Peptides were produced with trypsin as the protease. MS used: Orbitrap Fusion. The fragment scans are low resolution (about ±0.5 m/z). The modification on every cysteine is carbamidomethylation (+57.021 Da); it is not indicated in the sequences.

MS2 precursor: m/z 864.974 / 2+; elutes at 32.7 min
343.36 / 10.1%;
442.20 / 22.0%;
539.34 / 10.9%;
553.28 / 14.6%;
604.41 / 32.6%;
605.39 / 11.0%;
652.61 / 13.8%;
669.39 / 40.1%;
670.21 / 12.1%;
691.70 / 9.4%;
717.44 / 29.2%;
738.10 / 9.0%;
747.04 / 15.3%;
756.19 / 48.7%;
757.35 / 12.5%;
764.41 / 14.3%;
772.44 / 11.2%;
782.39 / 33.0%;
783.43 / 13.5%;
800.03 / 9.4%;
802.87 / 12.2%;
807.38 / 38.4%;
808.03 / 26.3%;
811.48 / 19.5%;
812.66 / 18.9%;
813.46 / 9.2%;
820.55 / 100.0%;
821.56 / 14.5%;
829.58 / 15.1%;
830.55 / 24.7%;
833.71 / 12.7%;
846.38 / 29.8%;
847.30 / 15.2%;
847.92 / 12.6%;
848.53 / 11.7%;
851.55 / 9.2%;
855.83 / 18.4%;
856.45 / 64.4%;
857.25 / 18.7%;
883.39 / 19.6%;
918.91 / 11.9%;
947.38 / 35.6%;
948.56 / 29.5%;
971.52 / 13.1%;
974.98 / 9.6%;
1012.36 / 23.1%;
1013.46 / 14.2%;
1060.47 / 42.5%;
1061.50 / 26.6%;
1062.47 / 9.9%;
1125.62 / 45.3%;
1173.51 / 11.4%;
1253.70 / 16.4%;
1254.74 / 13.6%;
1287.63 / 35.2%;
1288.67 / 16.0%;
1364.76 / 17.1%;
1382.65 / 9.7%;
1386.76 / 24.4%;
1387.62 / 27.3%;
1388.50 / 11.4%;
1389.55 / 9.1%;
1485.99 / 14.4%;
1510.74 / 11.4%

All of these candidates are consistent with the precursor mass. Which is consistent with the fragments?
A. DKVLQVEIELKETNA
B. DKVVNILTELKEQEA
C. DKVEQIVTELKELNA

The peptide is DKVVNILTELKEQEA (B). Matched b and y ions stand at 6 for A, 23 for B and 6 for C.

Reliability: 99%
Assigned peaks: 442.20 [b4], 604.41 [y5], 605.39 [y5 M+1], 669.39 [b6], 670.21 [b6 M+1], 717.44 [y6], 756.19 [b13++], 764.41 [b7-H2O], 782.39 [b7], 783.43 [b7 M+1], 807.38 [y14++], 820.55 [b14++], 846.38 [y7], 847.30 [y7 M+1], 855.83 [precursor-H2O++], 883.39 [b8], 947.38 [y8], 1060.47 [y9], 1061.50 [y9 M+1], 1125.62 [b10], 1173.51 [y10], 1253.70 [b11], 1254.74 [b11 M+1], 1287.63 [y11], 1288.67 [y11 M+1], 1364.76 [b12-H2O], 1382.65 [b12], 1386.76 [y12], 1510.74 [b13]